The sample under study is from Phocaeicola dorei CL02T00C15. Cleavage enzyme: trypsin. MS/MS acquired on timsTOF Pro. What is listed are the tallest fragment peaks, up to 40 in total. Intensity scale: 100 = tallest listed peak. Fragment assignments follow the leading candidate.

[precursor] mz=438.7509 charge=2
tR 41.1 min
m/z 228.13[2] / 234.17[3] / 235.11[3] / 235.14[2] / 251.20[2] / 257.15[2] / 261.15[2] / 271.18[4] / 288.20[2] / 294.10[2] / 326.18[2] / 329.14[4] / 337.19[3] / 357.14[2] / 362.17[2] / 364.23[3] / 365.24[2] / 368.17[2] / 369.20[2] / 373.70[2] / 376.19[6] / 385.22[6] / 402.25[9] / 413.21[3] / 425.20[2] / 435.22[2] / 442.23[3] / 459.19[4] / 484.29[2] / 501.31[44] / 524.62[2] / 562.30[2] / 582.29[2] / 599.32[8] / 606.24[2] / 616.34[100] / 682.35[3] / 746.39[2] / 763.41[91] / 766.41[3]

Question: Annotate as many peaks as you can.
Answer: 616.34 (y5), 763.41 (y6), 501.31 (y4), 402.25 (y3), 599.32 (y5-NH3), 376.19 (b3), 385.22 (y3-NH3), 271.18 (y2-NH3), 442.23 (int. DVNL), 288.20 (y2), 362.17 (int. FDV), 228.13 (int. NL), 484.29 (y4-NH3), 746.39 (y6-NH3)

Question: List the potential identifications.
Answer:
1. IFDVNLR [99%]

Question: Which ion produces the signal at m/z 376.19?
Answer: m/z 376.19 represents b3, namely the first 3 residues (IFD), charge 1+.